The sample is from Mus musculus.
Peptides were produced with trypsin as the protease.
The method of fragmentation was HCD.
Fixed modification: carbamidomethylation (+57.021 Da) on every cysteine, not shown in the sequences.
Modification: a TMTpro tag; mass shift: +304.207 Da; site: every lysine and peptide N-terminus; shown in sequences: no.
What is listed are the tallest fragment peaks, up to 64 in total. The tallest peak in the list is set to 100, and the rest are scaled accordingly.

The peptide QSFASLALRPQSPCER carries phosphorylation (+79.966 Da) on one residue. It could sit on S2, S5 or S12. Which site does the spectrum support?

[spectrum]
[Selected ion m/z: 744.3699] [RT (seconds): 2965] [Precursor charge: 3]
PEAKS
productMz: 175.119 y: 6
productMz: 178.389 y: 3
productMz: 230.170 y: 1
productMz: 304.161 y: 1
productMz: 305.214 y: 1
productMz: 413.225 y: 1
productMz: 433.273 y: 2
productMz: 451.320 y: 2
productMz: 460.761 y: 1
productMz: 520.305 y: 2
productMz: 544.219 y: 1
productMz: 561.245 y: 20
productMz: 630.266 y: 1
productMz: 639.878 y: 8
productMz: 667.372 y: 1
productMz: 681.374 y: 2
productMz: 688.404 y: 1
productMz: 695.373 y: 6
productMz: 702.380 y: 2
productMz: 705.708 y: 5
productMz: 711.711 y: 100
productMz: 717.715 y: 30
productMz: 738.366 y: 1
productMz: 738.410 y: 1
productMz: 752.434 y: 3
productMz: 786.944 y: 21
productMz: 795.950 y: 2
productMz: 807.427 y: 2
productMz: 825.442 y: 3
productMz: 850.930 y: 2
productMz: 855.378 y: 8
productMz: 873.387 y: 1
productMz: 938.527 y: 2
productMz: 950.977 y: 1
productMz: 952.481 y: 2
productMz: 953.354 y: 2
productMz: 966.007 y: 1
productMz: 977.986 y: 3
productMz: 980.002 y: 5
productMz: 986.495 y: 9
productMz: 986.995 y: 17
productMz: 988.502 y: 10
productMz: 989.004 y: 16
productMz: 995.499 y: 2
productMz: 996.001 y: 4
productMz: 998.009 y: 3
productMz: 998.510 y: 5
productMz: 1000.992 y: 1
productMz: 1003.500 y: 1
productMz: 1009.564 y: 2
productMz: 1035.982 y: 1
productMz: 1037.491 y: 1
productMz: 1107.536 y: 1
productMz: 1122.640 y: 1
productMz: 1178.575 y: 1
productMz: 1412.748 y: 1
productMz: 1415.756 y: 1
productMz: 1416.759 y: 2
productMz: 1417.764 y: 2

The residue carrying it is S12: QSFASLALRPQS(ph)PCER. It is S12, and not S5, that fits b9^2 at 639.878, b11^2 at 752.434 and b5 at 825.442. Evidence: b9^2 at 639.878, b11^2 at 752.434 and b5 at 825.442. Fits S12. Does not fit S2.

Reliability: very high, 99%
Interpreted peaks: 711.711 (parent-H3PO4^3), 786.944 (b12-H3PO4^2), 561.245 (y4), 855.378 (y7-H3PO4), 639.878 (b9^2), 175.119 (y1), 980.002 (b15-H3PO4^2), 825.442 (b5), 752.434 (b11^2), 807.427 (b5-H2O), 850.930 (y15-H3PO4^2), 433.273 (b1), 953.354 (y7), 1009.564 (b7), 938.527 (b6), 520.305 (b2), 667.372 (b3), 738.366 (parent-H2O^3), 304.161 (y2), 688.404 (b10^2), 544.219 (y4-NH3), 630.266 (y5-H3PO4), 738.410 (b4), 1122.640 (b8), 305.214 (tag ion)